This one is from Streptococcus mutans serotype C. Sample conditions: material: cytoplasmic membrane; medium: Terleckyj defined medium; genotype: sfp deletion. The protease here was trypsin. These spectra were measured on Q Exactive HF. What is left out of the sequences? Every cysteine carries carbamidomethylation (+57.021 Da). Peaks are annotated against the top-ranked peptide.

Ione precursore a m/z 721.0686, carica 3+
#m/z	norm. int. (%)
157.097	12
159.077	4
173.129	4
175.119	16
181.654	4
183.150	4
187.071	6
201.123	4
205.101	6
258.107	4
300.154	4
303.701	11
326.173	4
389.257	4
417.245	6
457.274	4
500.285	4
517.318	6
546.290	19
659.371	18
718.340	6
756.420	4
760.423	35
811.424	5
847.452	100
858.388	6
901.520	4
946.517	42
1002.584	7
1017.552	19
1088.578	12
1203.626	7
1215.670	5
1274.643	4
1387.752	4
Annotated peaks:
175.12 → y1
417.25 → y3
546.29 → y4
659.37 → y5
760.42 → y6
847.45 → y7
946.52 → y8
1017.55 → y9
1088.58 → y10
1203.63 → y11
1274.64 → y12
1387.75 → y13
389.26 → b3
517.32 → b4
1215.67 → b11
500.29 → b4-NH3
159.08 → internal AD-CO
187.07 → internal AD
258.11 → internal ADA
300.15 → internal LAD
Call: KFIQKELADAAVSTIEIER, near certain, 99%
Modifications: none
Theoretical neutral mass: 2160.1790 Da
Precursor error: +2.3 ppm
Explained intensity: 79%
Cleavages seen: 14 of 18
Neutral mass: 2160.184 Da
Residues whose order the peaks leave open: K1-I3, K5-E6, I17-E18